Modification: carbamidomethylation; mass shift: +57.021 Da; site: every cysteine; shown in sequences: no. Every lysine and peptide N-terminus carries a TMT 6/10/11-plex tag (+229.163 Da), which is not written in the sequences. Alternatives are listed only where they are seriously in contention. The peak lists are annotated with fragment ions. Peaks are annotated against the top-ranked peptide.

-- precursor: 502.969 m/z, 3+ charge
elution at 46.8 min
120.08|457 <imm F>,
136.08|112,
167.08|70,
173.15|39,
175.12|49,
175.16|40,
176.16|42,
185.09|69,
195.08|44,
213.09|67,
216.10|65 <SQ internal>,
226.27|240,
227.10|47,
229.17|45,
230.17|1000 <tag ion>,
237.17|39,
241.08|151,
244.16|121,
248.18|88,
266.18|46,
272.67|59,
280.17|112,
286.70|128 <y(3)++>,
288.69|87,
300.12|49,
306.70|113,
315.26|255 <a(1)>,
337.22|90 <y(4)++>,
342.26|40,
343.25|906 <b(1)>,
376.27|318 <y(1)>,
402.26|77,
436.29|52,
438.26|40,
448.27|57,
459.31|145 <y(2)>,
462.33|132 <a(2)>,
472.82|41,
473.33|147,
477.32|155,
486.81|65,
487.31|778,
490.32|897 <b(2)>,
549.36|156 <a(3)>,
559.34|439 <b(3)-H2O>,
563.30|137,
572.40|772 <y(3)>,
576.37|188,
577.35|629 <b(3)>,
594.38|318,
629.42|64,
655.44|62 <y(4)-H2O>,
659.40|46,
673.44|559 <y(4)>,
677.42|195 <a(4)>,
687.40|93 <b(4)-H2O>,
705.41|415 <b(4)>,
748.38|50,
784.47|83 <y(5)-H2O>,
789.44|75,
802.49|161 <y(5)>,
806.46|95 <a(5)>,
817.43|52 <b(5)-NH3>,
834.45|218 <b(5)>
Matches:
1. IFSQETLT(-18.01)K (confidence 75%)
2. IFSQET(-18.01)LTK (confidence 5%)
From protein: Prenylcysteine oxidase 1 (PCYOX1, Q9UHG3)
Residues: 407-415
Neutral mass: 1505.885 Da

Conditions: Sample organism: Homo sapiens. Conditions of this sample: strain: SaOS-2; material: osteosarcoma cells; tmt mix: MST4 overexpression and empty vector control, three replicates each. Digested with trypsin. Peptides were fragmented with HCD and the spectra were recorded on Orbitrap Fusion.